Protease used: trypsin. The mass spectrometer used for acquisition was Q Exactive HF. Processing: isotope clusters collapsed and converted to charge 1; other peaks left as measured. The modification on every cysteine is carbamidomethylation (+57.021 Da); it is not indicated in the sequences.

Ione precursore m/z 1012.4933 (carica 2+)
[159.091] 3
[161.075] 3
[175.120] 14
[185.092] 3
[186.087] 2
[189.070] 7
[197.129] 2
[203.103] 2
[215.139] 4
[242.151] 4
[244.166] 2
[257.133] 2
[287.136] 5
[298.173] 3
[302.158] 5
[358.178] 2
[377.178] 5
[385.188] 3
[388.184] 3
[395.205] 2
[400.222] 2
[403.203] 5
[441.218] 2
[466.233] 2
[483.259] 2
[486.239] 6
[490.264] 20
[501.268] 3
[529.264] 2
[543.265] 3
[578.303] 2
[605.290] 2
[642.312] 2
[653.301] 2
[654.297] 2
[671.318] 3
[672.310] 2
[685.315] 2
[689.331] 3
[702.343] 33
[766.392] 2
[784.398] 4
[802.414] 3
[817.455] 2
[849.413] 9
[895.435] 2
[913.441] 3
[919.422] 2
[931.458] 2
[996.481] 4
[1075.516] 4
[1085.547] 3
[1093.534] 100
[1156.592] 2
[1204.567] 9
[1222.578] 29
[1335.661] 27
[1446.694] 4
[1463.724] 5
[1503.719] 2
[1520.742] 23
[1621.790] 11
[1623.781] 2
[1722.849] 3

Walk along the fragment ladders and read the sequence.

Charge 2+ and m/z 1012.4933 put the neutral mass of the precursor at 2022.972 Da.

y ladder from the C-terminus, baseline water + proton = 19.018:
y1 175.120: +156.102 = R
y3 377.178: +202.058 = tentatively A + M, or D + S, order unknown
y4 490.264: +113.086 = L/I
y5 605.290: +115.026 = D
y6 702.343: +97.053 = P
y7 849.413: +147.070 = F
y8 996.481: +147.068 = F
y9 1093.534: +97.053 = P
y10 1222.578: +129.044 = E
y11 1335.661: +113.083 = L/I
y12 1463.724: +128.063 = Q
y13 1520.742: +57.018 = G
y14 1621.790: +101.048 = T
y15 1722.849: +101.059 = T
From the final y ion to the full peptide (MH+): 301.13 = an unresolved gap

b ions in order from the N-terminus, measured from a proton (1.007):
b2 189.070: +188.063 = tentatively G + M, or S + T, order unknown
b3 302.158: +113.088 = L/I
b4 403.203: +101.045 = T
b 689.331: +286.128 = an unresolved gap
b 802.414: +113.083 = L/I
b 931.458: +129.044 = E

So far the sequence reads <188.063>LTTGQLEPFFPDL<202.058>R, with masses in place of the unread parts. L = Leu or Ile.

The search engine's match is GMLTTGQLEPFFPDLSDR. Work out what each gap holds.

GM accounts for the 188.063 gap (calc. 188.062).
SD accounts for the 202.058 gap (calc. 202.059).
The whole peptide comes to 2022.972 Da, against 2022.972 measured.

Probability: 99%
Annotated peaks: a2 (161.075), y1 (175.120), int TT-18 (185.092), int GQ (186.087), b2 (189.070), int LT-18 (197.129), int TT (203.103), int LT (215.139), int QL (242.151), int TGQ (287.136), b3 (302.158), y3 (377.178), b4-18 (385.188), int TTGQ (388.184), int TGQL (400.222), b4 (403.203), b5-18 (486.239), y4 (490.264), b6-18 (543.265), y5 (605.290), b7-18 (671.318), b7-17 (672.310), y6-17 (685.315), b7 (689.331), y6 (702.343), b8-18 (784.398), b8 (802.414), y7 (849.413), b9-18 (913.441), b9 (931.458), y8 (996.481), y9-18 (1075.516), y9 (1093.534), y10-18 (1204.567), y10 (1222.578), y11 (1335.661), y12-17 (1446.694), y12 (1463.724), y13-17 (1503.719), y13 (1520.742), y14 (1621.790), y15 (1722.849)